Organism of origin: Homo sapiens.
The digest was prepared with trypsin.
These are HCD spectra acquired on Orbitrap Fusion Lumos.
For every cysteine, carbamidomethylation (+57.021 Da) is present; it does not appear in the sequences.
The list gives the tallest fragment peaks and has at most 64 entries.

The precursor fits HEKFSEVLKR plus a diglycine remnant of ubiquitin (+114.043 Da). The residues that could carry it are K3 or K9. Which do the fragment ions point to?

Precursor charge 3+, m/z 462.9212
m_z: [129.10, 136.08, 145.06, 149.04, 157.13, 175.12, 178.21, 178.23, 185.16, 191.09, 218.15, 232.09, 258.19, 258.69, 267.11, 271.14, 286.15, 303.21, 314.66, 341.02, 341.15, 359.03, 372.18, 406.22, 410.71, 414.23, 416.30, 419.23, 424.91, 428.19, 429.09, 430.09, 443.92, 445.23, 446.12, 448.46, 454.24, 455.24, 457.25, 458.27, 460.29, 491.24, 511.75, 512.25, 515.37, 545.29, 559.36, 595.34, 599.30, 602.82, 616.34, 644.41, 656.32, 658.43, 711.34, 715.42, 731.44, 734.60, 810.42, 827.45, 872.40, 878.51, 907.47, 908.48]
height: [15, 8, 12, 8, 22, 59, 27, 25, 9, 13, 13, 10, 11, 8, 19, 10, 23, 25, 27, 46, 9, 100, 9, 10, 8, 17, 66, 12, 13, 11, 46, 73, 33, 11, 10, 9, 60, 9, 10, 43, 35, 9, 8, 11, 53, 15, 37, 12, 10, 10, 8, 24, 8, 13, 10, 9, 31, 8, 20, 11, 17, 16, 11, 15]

The residue carrying it is K3: HEK(+114.04)FSEVLKR. When tested against y3 at 416.30, y4 at 515.37 and y6 at 731.44, the placement at K3 holds and the placement at K9 does not.

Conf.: 0.99
Assigned peaks: 416.30 y3, 175.12 y1, 515.37 y4, 731.44 y6, 303.21 y2, 644.41 y5, 267.11 b2, 872.40 b6, 878.51 y7, 428.19 b6-NH3(2+), 258.19 y4(2+), 457.25 parent-NH3(3+), 372.18 b5(2+), 491.24 b3-H2O, 616.34 y9-H2O(2+), 656.32 b4